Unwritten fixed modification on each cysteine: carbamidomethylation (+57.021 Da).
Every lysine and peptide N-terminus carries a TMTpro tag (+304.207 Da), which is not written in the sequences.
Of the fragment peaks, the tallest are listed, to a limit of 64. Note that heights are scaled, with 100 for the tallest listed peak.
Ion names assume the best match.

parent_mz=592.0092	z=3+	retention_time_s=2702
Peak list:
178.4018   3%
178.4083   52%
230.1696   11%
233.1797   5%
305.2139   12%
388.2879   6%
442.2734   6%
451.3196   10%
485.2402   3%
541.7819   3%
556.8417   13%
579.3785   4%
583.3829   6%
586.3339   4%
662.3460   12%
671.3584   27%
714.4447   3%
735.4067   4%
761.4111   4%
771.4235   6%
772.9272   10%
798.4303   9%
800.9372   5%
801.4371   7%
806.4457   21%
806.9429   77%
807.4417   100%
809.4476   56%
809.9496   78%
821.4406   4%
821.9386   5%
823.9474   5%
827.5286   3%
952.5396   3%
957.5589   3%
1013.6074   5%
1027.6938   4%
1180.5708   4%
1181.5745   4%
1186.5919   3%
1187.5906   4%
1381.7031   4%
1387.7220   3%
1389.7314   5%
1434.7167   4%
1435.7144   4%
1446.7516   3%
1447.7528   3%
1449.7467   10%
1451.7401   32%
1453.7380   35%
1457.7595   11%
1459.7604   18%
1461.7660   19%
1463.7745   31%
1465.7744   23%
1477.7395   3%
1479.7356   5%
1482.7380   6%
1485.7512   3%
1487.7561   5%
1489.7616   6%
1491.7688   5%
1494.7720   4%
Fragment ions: no assignments
Putative peptide: unassigned

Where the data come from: Taxon: Homo sapiens. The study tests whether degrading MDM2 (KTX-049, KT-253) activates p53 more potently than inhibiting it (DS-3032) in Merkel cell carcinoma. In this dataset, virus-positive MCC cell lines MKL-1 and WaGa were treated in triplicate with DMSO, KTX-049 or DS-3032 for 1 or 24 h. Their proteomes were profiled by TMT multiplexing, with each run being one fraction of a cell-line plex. The protease here was trypsin. Acquisition: HCD on Orbitrap Fusion Lumos.